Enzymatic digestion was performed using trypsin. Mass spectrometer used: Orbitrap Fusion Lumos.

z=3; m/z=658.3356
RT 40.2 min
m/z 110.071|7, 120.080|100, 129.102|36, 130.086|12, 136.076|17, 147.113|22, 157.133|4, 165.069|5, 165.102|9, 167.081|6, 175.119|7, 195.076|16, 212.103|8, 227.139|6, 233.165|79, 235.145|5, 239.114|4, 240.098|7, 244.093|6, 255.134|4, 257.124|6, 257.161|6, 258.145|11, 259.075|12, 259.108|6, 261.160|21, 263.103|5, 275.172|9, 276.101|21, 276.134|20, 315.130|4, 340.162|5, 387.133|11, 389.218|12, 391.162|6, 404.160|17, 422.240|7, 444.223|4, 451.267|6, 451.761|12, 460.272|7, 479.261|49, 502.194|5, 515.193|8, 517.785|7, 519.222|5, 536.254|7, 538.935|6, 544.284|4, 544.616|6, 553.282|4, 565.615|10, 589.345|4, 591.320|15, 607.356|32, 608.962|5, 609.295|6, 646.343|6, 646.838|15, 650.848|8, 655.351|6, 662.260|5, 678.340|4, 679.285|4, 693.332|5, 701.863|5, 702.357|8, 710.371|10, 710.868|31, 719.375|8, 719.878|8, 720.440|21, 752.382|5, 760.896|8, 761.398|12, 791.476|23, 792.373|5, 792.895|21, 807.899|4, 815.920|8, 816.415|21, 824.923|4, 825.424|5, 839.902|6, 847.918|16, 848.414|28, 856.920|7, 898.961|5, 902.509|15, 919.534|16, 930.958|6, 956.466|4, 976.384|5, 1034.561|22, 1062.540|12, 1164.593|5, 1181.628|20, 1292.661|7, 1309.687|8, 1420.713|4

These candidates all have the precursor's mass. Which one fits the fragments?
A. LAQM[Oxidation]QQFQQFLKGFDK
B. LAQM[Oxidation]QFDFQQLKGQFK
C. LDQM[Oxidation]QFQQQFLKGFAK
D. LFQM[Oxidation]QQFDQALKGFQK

Answer: D

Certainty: 99%
Fragment matches: Imm-F at 120.080 | y1-H2O at 129.102 | y1-NH3 at 130.086 | y1 at 147.113 | a2 at 233.165 | DQ internal at 244.093 | QQ internal at 257.124 | y2-H2O at 257.161 | y2-NH3 at 258.145 | b2 at 261.160 | FD internal at 263.103 | y2 at 275.172 | QM[Oxidation] internal at 276.101 | FQ internal at 276.134 | DQA internal at 315.130 | b3 at 389.218 | QFD internal at 391.162 | QM[Oxidation]Q internal at 404.160 | y3 at 422.240 | y8-NH3^2 at 451.761 | y8^2 at 460.272 | y4 at 479.261 | y9^2 at 517.785 | b4-NH3 at 519.222 | b4 at 536.254 | y10^2 at 591.320 | y5 at 607.356 | y11-H2O^2 at 646.343 | y11-NH3^2 at 646.838 | y11^2 at 655.351 | y12-H2O^2 at 710.371 | y12-NH3^2 at 710.868 | y12^2 at 719.375 | y12^2 isotope at 719.878 | y6 at 720.440 | y13-CH4SO^2 at 760.896 | y13-CH4SO^2 isotope at 761.398 | y7 at 791.476 | b6 at 792.373 | y13^2 at 792.895 | y14-CH4SO^2 at 824.923 | y14-CH4SO^2 isotope at 825.424 | y14-H2O^2 at 847.918 | y14-NH3^2 at 848.414 | y14^2 at 856.920 | y8-NH3 at 902.509 | y8 at 919.534 | y9 at 1034.561 | y10 at 1181.628 | y11-NH3 at 1292.661 | y11 at 1309.687 | y12-NH3 at 1420.713